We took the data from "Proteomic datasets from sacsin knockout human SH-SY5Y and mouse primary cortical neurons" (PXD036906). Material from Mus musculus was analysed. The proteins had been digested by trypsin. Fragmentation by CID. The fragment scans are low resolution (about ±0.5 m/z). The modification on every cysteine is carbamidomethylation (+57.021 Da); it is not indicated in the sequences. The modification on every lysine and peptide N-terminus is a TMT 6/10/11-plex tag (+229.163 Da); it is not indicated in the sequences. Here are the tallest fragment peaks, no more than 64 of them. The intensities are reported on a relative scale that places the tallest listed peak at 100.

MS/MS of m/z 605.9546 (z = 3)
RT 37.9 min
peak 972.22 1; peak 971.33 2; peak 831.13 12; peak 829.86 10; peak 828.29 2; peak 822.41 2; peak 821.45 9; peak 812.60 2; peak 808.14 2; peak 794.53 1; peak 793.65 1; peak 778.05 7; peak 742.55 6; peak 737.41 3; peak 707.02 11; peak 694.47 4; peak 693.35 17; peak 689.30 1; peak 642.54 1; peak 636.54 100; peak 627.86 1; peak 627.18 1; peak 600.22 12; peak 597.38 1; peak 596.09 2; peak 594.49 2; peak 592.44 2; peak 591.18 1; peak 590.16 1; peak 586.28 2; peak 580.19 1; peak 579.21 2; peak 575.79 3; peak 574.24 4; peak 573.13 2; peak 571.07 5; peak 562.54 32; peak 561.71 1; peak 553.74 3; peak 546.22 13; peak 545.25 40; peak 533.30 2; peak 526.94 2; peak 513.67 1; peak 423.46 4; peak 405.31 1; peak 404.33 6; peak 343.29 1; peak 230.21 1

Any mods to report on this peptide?
No, nothing to report.

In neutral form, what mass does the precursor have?
Applying (m/z − 1.00728) × 3 yields 1814.842 Da.

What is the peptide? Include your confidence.
LSDSGRYDCEAASR (confident, 99%)

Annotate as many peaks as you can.
y4 = 404.33, y6 = 693.35, y7 = 808.14, y8 = 971.33, y11 2+ = 636.54, y13 2+ = 737.41, b3 = 545.25, b6 2+ = 423.46, b8 2+ = 562.54, b10 2+ = 707.02, b11 2+ = 742.55, b12 2+ = 778.05, b13 2+ = 821.45, prec-H2O 3+ = 600.22, y4 isotope = 405.31, b3 isotope = 546.22, y6 isotope = 694.47, y8 isotope = 972.22

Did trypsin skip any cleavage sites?
Number missed: 1, directly after R6.